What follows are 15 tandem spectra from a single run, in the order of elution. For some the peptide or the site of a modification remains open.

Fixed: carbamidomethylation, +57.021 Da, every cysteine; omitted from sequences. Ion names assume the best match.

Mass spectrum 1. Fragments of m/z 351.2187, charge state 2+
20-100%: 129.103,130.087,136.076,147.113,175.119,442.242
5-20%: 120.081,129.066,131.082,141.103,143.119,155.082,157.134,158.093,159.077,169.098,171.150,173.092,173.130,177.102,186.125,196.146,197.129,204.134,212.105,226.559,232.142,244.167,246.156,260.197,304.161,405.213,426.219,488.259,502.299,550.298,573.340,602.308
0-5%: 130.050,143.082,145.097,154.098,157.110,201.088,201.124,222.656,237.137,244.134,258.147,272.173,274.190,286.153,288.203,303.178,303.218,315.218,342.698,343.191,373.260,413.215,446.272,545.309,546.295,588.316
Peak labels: no assignments
Interpretation: unassigned

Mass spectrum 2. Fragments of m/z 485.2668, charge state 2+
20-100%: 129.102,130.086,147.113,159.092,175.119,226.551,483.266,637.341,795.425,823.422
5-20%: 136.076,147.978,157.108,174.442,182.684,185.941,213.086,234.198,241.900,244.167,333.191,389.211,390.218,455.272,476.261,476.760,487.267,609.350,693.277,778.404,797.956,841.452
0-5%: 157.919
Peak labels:
mz,ion
147.11,y1 +K
333.19,y2 +W
390.22,y3 +G
487.27,y4 +P
483.27,b5
637.34,b7 +PG
823.42,b8 +W
129.10,y1-H2O
130.09,y1-NH3
795.43,y8-H2O
455.27,a5
609.35,a7
476.26,precursor-H2O++
476.76,precursor-NH3++
159.09,immonium W
Interpretation: RPASAPGWK (prob. 90%)
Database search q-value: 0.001 | Order taken from the database: R1-A5

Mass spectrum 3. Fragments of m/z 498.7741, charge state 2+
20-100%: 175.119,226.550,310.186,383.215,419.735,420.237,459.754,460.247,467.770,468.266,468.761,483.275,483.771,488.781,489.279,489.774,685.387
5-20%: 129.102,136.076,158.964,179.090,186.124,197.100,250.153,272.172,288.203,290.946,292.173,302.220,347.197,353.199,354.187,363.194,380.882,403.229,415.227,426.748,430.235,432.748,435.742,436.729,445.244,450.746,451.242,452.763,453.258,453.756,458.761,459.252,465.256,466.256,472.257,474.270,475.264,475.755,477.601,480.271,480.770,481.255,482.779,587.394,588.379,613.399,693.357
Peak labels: no assignments
Interpretation: unassigned

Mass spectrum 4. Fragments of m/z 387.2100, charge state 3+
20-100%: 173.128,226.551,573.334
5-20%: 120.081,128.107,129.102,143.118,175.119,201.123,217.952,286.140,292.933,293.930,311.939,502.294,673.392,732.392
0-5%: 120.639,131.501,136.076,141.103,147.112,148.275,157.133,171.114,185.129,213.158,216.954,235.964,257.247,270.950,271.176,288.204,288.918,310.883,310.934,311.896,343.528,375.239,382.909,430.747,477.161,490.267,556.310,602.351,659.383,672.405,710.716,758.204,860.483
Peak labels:
mz,ion
175.12,y1 +R
288.20,y2 +I
375.24,y3 +S
490.27,y4 +D
732.39,y6 +LE
860.48,y7 +K
430.75,y7++
271.18,y2-NH3
Interpretation: MPAKLEDSIR (prob. 90%)
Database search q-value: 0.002 | Order taken from the database: M1-A3, L5-E6

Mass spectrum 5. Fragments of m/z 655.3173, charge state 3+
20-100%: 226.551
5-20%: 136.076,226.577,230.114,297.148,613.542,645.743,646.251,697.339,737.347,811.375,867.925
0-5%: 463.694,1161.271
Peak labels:
mz,ion
737.35,y6
811.38,y13++
867.93,y14++ +I
230.11,b2 +TQ
Interpretation: TQINDSHRFQSFAEQR (prob. 60%); or none of these (prob. 40%)

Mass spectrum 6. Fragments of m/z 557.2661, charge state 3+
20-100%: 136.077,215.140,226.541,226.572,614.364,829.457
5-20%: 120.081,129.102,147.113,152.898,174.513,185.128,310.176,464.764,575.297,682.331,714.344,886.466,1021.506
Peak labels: no assignments
Interpretation: not identified

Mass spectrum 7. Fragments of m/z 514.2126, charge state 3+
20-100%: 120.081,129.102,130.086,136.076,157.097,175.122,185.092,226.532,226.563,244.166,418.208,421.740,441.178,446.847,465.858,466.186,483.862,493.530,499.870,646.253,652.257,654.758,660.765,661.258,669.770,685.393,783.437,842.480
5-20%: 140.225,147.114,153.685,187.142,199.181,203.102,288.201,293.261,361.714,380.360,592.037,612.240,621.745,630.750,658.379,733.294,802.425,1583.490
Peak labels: no assignments
Interpretation: unidentified

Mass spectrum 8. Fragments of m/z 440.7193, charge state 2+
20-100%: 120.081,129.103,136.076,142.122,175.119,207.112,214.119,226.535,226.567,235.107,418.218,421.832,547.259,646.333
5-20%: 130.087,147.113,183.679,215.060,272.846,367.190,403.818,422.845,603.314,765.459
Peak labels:
mz,ion
175.12,y1 +R
418.22,y3 +GW
547.26,y4 +E
646.33,y5 +V
235.11,b2 +SF
207.11,a2
120.08,immonium F
Interpretation: SFVEGWR (prob. 65%); or none of these (prob. 35%)

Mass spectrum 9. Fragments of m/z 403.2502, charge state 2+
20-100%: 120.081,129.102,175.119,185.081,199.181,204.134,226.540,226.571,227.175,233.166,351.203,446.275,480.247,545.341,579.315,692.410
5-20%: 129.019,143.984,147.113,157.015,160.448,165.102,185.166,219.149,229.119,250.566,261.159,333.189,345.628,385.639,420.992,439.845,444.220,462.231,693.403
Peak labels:
mz,ion
175.12,y1 +R
333.19,y3 +GT
446.28,y4 +L
545.34,y5 +V
692.41,y6 +F
261.16,b2 +LF
233.17,a2
120.08,immonium F
Interpretation: LFVLGTR (prob. 85%); or none of these (prob. 15%)
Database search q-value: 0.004 | Order taken from the database: G5-T6

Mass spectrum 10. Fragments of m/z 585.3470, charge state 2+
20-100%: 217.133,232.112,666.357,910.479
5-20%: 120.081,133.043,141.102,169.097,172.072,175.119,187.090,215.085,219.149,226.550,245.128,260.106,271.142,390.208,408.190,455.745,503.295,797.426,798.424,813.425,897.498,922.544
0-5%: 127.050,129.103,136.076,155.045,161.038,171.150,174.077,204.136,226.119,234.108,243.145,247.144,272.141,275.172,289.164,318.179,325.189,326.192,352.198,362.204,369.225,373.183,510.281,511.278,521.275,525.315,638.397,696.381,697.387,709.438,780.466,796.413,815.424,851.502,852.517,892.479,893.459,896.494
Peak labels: no assignments
Interpretation: none found
A peptide near this m/z would explain some peaks: FVAAAAIGVPPR (2+, m/z 584.85): y1 175.12, b2 247.14, b3 318.18, y3 369.23, y5 525.32, y6 638.40, y7 709.44, y10 922.54

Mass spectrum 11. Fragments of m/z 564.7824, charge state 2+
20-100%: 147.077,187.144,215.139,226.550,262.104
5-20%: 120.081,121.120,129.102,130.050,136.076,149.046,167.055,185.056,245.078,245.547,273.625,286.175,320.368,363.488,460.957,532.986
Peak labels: no assignments
Interpretation: no reliable match

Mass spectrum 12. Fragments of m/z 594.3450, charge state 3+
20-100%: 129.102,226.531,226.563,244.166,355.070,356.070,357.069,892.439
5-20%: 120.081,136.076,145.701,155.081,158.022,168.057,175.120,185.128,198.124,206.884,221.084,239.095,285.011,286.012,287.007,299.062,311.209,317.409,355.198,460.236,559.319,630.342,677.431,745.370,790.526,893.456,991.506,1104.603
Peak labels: no assignments
Interpretation: unknown

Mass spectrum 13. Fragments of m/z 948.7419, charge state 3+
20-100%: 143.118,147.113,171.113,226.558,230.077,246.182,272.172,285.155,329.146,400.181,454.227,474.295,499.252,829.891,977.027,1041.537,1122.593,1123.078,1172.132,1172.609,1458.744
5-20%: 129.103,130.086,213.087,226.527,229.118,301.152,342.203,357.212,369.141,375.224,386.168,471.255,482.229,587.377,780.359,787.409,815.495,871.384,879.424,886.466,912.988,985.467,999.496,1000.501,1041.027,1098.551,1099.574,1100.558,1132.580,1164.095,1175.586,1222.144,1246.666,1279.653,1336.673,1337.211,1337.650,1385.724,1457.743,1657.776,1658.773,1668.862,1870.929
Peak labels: no assignments
Interpretation: unknown
A peptide near this m/z would explain some peaks: GINDVVYEQRPIPDISDDEVLVEVK (3+, m/z 947.82): y1 147.11, b2 171.11, y2 246.18, b3 285.16, y3 375.22, b4 400.18, y4 474.30, b5 499.25, y5 587.38, y10 1132.58, y13 1457.74

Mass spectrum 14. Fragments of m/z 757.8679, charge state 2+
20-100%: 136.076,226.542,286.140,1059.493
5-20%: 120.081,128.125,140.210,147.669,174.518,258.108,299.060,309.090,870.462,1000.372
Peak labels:
mz,ion
1059.49,y9
286.14,b3 +ADV
120.08,immonium F
Interpretation: ADVVAPFSFSDFGR (prob. 60%); or none of these (prob. 40%)

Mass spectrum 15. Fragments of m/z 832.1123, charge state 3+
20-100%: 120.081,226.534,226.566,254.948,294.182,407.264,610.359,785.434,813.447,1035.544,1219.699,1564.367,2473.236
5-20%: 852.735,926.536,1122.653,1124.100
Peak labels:
mz,ion
813.45,y7
926.54,y8 +I
1122.65,y10 +PV
1219.70,y11 +P
610.36,y11++
294.18,internal PPV
407.26,internal IPPV
120.08,immonium F
Interpretation: FVYSSSATVYGIPPVIPIPETTR (prob. 60%); or none of these (prob. 40%)

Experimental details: The sample derives from Fomitopsis pinicola. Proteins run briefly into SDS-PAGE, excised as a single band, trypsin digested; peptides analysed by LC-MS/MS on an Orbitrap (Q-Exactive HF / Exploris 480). Digestion protease: trypsin. Spectra from Orbitrap Exploris 480.